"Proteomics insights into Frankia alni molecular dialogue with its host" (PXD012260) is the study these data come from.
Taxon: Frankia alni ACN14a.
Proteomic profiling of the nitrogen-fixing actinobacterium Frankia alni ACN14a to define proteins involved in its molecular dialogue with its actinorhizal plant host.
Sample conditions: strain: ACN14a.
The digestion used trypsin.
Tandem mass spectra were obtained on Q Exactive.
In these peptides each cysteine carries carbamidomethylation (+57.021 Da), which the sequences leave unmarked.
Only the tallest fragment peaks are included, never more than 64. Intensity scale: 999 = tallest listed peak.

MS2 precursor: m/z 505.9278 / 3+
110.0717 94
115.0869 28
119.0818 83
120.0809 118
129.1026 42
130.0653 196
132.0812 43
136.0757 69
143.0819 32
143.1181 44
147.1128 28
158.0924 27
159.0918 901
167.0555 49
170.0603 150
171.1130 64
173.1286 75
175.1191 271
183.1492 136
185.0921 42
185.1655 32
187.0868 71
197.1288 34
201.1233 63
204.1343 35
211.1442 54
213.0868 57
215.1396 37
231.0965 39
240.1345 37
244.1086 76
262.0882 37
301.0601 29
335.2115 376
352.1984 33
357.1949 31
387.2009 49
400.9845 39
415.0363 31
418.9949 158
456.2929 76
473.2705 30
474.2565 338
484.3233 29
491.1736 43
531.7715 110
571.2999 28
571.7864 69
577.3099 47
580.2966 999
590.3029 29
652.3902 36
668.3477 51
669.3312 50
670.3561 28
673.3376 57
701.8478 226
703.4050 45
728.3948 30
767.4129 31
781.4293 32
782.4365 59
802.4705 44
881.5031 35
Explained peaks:
* 580.2966 = y10^2
* 159.0918 = imm(W)
* 335.2115 = y6^2
* 474.2565 = y8^2
* 175.1191 = y1
* 701.8478 = y12^2
* 531.7715 = y9^2
* 456.2929 = y4
* 244.1086 = int GW
* 571.7864 = y10-NH3^2
* 136.0757 = imm(Y)
* 171.1130 = b2
* 213.0868 = int PD
* 673.3376 = y11^2
* 387.2009 = y10^3
* 143.1181 = a2
* 185.0921 = int PD-CO
* 652.3902 = y6-NH3
* 767.4129 = y7-NH3
* 357.1949 = b3
* 158.0924 = y1-NH3
Putative peptide: LGWPDYDGRPALR - 0.99
PTMs: none
Elemental formula: C69H102N20O19
Calculated mass: 1514.7630 Da
Precursor mass error: -0.9 ppm
Share of listed intensity explained: 62%
Cleavages seen: 8 of 12
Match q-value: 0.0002
From protein: acetyl-CoA carboxytransferase (FRAAL1154, Q0RRK2)
Residues: 12-24